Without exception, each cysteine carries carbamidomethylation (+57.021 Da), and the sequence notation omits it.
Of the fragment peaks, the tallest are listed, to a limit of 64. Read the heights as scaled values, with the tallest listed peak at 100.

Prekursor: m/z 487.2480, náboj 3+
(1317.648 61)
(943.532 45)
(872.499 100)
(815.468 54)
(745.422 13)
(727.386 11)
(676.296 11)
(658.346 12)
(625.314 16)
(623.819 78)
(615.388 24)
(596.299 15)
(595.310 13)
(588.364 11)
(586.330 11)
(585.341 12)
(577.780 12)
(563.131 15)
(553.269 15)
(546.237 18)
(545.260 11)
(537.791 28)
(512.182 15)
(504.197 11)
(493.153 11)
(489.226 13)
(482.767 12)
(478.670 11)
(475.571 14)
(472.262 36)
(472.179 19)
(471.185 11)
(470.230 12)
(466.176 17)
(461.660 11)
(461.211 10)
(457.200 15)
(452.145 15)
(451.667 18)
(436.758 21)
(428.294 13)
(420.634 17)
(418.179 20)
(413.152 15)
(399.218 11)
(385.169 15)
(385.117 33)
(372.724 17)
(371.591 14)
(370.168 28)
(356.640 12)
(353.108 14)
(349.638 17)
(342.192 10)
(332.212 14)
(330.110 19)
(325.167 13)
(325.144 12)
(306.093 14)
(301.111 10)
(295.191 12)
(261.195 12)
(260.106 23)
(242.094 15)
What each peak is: 260.106 [internal-MAG], 372.724 [y_6 2+], 436.758 [y_8 2+], 472.262 [y_9 2+], 537.791 [y_10 2+], 595.310 [y_11 2+], 615.388 [y_5], 623.819 [y_12 2+], 815.468 [y_7], 872.499 [y_8], 943.532 [y_9], 1317.648 [y_13]
ID: AAAGDMAGAEQALRK (0.99)
Chemical formula: C59H102N20O21S
Calculated mass: 1458.7249 Da
Error: -1.9 ppm
Protein match: Cytochrome c-type biogenesis protein ccmI (CCNA_02850, A0A0H3CBP2)
Residues: 166-180
Measured neutral mass: 1458.722 Da

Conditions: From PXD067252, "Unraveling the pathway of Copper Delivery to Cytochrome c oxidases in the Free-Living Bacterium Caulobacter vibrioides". The biological source of the sample is Caulobacter vibrioides NA1000. Sample details: strain: NA1000; material: whole cells. The enzyme used for digestion was trypsin. Measured on timsTOF Pro.